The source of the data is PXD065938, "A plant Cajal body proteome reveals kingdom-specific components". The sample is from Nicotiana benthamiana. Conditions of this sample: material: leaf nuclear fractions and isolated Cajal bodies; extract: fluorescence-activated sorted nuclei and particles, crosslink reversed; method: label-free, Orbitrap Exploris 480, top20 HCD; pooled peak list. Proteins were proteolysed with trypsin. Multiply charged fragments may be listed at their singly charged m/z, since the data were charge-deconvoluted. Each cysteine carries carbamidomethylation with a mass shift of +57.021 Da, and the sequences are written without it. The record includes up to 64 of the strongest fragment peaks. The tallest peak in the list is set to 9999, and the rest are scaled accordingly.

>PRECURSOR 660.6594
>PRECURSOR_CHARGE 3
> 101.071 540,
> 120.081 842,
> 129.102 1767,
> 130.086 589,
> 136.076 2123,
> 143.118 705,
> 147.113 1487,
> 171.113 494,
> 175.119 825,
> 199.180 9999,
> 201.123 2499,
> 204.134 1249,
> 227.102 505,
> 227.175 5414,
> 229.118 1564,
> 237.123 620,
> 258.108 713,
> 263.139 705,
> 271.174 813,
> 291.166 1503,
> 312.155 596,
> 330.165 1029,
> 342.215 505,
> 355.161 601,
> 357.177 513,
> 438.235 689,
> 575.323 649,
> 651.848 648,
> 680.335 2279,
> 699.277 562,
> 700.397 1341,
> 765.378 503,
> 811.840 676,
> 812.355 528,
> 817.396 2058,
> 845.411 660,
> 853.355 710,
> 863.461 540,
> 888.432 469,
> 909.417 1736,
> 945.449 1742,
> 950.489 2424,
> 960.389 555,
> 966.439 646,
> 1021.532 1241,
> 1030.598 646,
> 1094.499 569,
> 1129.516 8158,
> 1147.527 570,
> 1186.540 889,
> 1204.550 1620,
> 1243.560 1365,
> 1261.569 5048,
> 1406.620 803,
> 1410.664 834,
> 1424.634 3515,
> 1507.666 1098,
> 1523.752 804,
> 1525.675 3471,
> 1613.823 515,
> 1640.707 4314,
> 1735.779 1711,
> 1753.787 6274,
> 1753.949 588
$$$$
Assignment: IIIDTYGGWGAHGGGSFSGK
Estimated confidence: almost certain
Formula: C90H130N24O27 | Calculated mass: 1978.9537 Da | Explained intensity: 70% | Observed mass: 1978.956 Da | Order not fixed by the main ion series: W9-G15
Matched peaks: 147.113 (y1+), 204.134 (y2+), 291.166 (y3+), 438.235 (y4+), 263.139 (y5++), 1147.527 (y12+), 1204.550 (y13+), 1261.569 (y14+), 1424.634 (y15+), 1525.675 (y16+), 1640.707 (y17+), 1753.787 (y18+), 227.175 (b2+), 845.411 (b17++), 129.102 (y1-H2O+), 130.086 (y1-NH3+), 1129.516 (y12-H2O+), 1186.540 (y13-H2O+), 1243.560 (y14-H2O+), 1406.620 (y15-H2O+), 1507.666 (y16-H2O+), 1735.779 (y18-H2O+), 199.180 (a2+), 201.123 (int(ID-CO)), 229.118 (int(ID)), 312.155 (int(IDT-H2O)), 330.165 (int(IDT)), 120.081 (imm. F), 136.076 (imm. Y)